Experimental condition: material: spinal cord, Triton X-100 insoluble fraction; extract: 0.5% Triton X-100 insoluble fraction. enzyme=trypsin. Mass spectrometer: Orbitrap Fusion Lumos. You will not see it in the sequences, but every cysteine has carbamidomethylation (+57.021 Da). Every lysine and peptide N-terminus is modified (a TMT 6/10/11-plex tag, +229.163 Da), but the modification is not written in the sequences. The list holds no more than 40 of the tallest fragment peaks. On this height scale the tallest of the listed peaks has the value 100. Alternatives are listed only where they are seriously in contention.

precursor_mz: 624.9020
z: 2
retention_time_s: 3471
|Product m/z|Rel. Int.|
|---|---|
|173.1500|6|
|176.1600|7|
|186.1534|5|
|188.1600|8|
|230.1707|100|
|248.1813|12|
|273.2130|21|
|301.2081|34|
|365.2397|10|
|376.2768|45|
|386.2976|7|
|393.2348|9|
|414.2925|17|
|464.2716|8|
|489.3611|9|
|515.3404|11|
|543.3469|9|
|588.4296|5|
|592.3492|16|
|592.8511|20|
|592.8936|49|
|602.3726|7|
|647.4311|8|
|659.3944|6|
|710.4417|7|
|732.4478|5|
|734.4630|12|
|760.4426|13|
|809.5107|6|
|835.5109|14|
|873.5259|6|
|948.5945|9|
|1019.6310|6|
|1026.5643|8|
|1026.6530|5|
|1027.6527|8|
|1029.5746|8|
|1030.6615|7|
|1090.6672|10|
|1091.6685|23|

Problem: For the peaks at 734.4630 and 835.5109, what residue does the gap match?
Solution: The observed gap, 101.0479, agrees with the residue mass of threonine (T), 101.0477.

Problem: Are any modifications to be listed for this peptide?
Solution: No.

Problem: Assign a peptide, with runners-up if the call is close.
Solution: ALTSGTIK - confident, 99%

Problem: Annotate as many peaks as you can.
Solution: 230.1707 is tag ion | 273.2130 is a1 | 301.2081 is b1 | 376.2768 is y1 | 386.2976 is a2 | 414.2925 is b2 | 489.3611 is y2 | 515.3404 is b3 | 602.3726 is b4 | 647.4311 is y4 | 659.3944 is b5 | 732.4478 is a6 | 734.4630 is y5 | 760.4426 is b6 | 835.5109 is y6 | 873.5259 is b7 | 948.5945 is y7

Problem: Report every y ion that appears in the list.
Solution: y1, y2, y4, y5, y6 and y7.

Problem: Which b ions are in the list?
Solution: b1, b2, b3, b4, b5, b6 and b7.

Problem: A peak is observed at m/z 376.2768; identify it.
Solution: Peak m/z 376.2768 -> y1: the last residue (K), charge 1+.

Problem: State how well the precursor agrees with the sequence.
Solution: Theoretical m/z 624.9000; mass error +3.2 ppm.